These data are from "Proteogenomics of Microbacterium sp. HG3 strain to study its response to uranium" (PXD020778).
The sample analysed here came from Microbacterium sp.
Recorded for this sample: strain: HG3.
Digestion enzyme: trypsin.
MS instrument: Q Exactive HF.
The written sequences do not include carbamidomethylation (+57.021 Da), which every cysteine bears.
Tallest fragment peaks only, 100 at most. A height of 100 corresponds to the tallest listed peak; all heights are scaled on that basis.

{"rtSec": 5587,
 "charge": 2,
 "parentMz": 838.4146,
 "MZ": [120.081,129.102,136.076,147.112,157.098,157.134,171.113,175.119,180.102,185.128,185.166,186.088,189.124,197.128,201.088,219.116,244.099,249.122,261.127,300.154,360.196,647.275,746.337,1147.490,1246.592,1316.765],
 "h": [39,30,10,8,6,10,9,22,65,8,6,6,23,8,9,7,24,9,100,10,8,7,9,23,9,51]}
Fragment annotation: y2 +IG at 189.124 | b2 +AE at 201.088 | b3 +V at 300.154 | b6 +AEM(ox) at 647.275 | b7 +V at 746.337 | b11 at 1147.490 | y2-H2O at 171.113
Proposed peptides:
1. AEVAEM(ox)VSADQVLGAIG | 0.90
Mods: oxidation on M6
Molecular formula: C70H118N18O27S
Matched intensity: 17%
Bonds covered: 6 of 16
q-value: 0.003
Measured neutral mass: 1674.815 Da